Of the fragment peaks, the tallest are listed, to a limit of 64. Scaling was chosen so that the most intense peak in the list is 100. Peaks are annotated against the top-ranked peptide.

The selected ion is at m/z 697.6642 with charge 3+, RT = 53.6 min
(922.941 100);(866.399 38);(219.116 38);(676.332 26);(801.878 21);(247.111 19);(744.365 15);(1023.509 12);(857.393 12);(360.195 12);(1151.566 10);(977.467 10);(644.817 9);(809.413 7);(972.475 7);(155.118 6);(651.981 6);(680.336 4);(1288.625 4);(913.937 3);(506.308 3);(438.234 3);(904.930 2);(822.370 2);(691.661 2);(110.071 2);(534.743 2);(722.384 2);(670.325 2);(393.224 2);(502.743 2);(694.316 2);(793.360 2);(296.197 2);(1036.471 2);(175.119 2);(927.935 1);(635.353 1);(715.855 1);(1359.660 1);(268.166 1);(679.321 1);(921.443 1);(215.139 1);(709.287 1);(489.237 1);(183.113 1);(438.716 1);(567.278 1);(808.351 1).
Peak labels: {"175.119": "y1+ +R", "393.224": "y3+ +AF", "506.308": "y4+ +L", "635.353": "y5+ +E", "722.384": "y6+ +S", "809.413": "y7+ +S", "1023.509": "y9+ +VD", "1151.566": "y10+ +Q", "1288.625": "y11+ +H", "644.817": "y11++", "1359.660": "y12+ +A", "680.336": "y12++", "715.855": "y13++ +A", "744.365": "y14++ +G", "801.878": "y15++ +D", "866.399": "y16++ +E", "922.941": "y17++ +L", "972.475": "y18++ +V", "247.111": "b2+ +M(ox)V", "360.195": "b3+ +L", "489.237": "b4+ +E", "534.743": "b10++", "567.278": "y10-H2O++", "793.360": "y15-NH3++", "857.393": "y16-H2O++", "913.937": "y17-H2O++", "183.113": "b2-CH4SO+", "296.197": "b3-CH4SO+", "219.116": "a2+", "676.332": "precursor-CH4SO+++", "691.661": "precursor-H2O+++", "110.071": "imm H"}
Rank 1: M(ox)VLEDGAAHQVDSSELAFR (firm, 99%)
Modifications: oxidation on M1 | Formula: C88H139N25O32S | Calculated monoisotopic mass: 2089.9739 Da | Mass error: -1.5 ppm | Matched intensity: 89% | Bond coverage: 16 of 18 | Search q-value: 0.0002 | Residues the ladder does not order: V11-D12, A17-F18

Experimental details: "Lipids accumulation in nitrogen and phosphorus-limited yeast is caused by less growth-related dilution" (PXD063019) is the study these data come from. Organisms in this study: Yarrowia lipolytica and Rhodotorula toruloides. Conditions of this sample: strain: IFO0880; material: cells; method: label-free data-dependent acquisition, Orbitrap Fusion Lumos. The proteins were cleaved with trypsin. Frag. method: HCD.